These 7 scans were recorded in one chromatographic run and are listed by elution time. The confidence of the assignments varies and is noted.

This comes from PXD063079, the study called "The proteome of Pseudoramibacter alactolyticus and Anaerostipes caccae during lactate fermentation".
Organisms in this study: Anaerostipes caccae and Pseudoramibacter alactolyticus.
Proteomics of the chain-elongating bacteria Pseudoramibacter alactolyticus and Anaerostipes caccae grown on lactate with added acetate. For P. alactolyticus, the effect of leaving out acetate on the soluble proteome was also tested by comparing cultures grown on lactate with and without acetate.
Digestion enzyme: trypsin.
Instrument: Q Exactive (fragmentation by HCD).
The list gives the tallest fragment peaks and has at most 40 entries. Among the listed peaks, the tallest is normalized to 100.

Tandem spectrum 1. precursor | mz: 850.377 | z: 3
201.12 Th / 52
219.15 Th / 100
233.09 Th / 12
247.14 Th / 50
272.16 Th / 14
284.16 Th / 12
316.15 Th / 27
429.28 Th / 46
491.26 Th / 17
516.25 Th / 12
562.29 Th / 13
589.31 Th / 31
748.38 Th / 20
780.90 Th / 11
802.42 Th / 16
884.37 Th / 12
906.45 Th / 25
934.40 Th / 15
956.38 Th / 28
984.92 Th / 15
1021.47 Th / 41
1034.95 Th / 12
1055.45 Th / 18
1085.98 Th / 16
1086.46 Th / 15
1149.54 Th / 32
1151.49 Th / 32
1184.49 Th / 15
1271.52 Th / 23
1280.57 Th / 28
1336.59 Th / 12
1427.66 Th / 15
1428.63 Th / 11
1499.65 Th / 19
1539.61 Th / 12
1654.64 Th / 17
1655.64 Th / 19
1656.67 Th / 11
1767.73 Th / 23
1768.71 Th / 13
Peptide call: none found
Neutral mass: 2548.109 Da

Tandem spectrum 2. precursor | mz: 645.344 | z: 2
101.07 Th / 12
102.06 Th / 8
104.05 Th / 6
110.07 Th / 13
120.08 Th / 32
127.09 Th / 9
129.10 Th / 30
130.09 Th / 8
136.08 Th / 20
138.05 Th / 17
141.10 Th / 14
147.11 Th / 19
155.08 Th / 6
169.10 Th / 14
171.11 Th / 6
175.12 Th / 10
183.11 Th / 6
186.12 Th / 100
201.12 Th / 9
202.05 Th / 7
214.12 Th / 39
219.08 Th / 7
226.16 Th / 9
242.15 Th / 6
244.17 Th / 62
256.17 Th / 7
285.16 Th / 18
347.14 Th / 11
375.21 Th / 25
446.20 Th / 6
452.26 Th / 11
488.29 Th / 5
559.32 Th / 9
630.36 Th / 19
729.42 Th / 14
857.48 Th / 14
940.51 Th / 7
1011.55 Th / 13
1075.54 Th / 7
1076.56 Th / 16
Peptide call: unknown
Neutral mass: 1288.673 Da
Some peaks fit a peptide that may have been co-isolated: NVAM[+15.9949]QVAAIMPK, 2+, precursor 644.85. Ions: y1 147.11, b2 214.12, y2 244.17, b3 285.16, y3 375.21, y4 488.29, y5 559.32, y6 630.36

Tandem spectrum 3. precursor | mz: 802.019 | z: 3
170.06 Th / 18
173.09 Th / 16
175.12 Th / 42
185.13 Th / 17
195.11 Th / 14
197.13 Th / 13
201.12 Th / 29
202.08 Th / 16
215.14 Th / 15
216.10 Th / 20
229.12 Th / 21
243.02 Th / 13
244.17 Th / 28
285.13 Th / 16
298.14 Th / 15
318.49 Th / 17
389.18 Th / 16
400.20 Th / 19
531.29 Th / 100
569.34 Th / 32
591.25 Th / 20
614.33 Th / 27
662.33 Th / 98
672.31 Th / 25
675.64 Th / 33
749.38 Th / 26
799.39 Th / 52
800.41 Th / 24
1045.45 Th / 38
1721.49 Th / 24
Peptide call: no peptide assigned
Neutral mass: 2403.035 Da

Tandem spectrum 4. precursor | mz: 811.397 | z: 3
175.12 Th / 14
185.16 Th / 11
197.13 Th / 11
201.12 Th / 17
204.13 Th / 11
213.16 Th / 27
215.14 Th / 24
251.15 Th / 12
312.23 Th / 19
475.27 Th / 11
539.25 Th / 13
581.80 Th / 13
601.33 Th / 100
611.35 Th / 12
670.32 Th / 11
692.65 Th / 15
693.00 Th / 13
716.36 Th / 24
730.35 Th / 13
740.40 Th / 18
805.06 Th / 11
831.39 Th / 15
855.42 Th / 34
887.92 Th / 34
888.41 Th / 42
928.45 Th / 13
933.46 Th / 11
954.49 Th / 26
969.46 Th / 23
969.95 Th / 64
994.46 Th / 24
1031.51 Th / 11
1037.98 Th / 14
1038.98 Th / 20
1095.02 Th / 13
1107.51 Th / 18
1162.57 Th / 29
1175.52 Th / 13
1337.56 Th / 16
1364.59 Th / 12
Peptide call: not identified
Neutral mass: 2431.169 Da

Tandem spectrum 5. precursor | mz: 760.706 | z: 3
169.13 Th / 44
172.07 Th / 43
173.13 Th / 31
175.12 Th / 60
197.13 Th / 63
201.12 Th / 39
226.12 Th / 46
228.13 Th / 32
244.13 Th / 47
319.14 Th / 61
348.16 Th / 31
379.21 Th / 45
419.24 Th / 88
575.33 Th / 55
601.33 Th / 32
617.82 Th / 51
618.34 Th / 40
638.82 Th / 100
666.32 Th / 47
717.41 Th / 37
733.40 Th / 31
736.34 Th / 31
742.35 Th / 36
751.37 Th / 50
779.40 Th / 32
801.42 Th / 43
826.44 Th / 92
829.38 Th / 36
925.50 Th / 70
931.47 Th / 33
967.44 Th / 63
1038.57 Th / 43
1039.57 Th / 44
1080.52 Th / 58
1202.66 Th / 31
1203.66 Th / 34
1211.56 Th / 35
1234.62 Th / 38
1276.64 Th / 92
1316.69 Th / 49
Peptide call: unidentified
Neutral mass: 2279.096 Da

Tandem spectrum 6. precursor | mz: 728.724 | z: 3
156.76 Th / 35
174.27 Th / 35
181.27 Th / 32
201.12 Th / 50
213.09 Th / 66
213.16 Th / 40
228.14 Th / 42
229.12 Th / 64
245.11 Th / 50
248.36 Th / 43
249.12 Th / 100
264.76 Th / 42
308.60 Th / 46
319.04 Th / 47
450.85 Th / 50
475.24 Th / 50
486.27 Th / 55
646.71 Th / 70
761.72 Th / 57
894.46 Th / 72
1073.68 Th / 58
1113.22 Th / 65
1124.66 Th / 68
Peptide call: unidentified
Neutral mass: 2183.150 Da

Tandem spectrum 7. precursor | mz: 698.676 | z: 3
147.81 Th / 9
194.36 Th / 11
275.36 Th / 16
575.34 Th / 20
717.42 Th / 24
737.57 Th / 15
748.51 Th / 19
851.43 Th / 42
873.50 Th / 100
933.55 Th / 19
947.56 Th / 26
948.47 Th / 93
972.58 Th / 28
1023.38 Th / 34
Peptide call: M[+15.9949]EAM[+15.9949]ENIGDVVGVIEALSGK
Estimated confidence: 0.60
Competing matches: anything else (confidence 0.40)
Neutral mass: 2093.006 Da
Identified fragments:
147.81 Th / 9 <?>
194.36 Th / 11 <?>
275.36 Th / 16 <?>
575.34 Th / 20 <?>
717.42 Th / 24 <y7>
737.57 Th / 15 <?>
748.51 Th / 19 <?>
851.43 Th / 42 <?>
873.50 Th / 100 <y9>
933.55 Th / 19 <?>
947.56 Th / 26 <?>
948.47 Th / 93 <?>
972.58 Th / 28 <y10>
1023.38 Th / 34 <b9>